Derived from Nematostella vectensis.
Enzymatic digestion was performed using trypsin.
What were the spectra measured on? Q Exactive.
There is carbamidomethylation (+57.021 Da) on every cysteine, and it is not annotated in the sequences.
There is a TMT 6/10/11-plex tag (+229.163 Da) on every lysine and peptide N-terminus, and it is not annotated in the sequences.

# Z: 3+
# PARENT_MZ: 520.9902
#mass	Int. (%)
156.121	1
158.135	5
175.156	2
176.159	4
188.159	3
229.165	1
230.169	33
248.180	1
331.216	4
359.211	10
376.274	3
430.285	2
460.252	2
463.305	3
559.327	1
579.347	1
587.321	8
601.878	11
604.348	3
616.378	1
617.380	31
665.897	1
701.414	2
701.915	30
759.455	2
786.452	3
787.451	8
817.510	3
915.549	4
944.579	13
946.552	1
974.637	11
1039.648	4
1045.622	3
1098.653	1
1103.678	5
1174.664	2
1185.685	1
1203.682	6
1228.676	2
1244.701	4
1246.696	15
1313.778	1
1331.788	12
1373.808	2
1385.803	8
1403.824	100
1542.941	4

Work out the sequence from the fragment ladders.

The neutral mass is 1559.949 Da for the 3+ precursor at m/z 520.9902.

y series read C-terminus first; origin at water plus a proton (19.018):
y1 376.274: +357.256 = K(+229.16)
y2 463.305: +87.031 = S
y4 617.380: +154.075 = possibly G + P
y5 974.637: +357.257 = K(+229.16)
y6 1103.678: +129.041 = E
MH+ minus the last y ion: 457.28 = possibly D + L/I, or E + V, after taking off the terminal +229.16

b ladder as read from the N-terminus, with a proton (1.007) as the base:
b1 359.211: +358.204 = E with the terminal +229.16
b3 587.321: +228.110 = possibly D + L/I, or E + V, or M + P
b4 944.579: +357.258 = K(+229.16)
b6 1098.653: +154.074 = possibly G + P
b7 1185.685: +87.032 = S
The gap from the last b ion to the whole peptide (MH+, less water) is 357.26, which corresponds to K(+229.16)

Joining the ladders at b 359.211 and y 1103.678: 99.07 = V

Combined: EVEK(154.074 Da)SK. These steps give only the mass of each gap.

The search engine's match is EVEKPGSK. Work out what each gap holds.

The gap of 154.074 is PG, calculated 154.074.
Total: 1559.949 Da calculated, 1559.949 Da from the precursor.

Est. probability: 99%
Assignments:
ion	m/z
y1	376.274
y2	463.305
y4	617.380
y5	974.637
y6	1103.678
y7^2+	601.878
b1	359.211
b3	587.321
b4	944.579
b6	1098.653
b7	1185.685
a1	331.216
a2	430.285
a3	559.327
cleaved tag	230.169